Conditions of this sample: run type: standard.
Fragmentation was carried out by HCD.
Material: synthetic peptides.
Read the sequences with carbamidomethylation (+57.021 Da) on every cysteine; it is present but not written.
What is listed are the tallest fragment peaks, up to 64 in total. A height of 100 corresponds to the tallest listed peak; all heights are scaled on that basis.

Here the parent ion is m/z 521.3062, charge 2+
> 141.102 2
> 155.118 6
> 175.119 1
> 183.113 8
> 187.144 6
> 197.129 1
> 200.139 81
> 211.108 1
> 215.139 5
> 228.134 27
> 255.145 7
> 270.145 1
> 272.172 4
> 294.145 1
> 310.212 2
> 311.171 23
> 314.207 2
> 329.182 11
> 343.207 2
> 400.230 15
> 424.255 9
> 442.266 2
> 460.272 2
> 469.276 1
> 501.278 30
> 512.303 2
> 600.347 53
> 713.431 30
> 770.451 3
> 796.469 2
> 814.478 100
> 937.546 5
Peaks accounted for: y1 = 175.12, y2 = 272.17, y3 = 343.21, y4 = 400.23, y5 = 501.28, y6 = 600.35, y7 = 713.43, y8 = 814.48, b2 = 228.13, b3 = 329.18, b4 = 442.27, y2-NH3 = 255.15, y8-H2O = 796.47, b2-NH3 = 211.11, b3-H2O = 311.17, b4-H2O = 424.26, a2 = 200.14, p-H2O++ = 512.30, int IT-CO = 187.14, int IT-H2O = 197.13, int IT = 215.14, int TIV = 314.21
Best hit: NITIVTGAPR
Confidence: 0.99
PTMs: none; Molecular formula: C45H80N14O14; Theoretical neutral mass: 1040.5978 Da; Mass error: +0.0 ppm; Explained intensity: 93%; Bond coverage: 8 of 9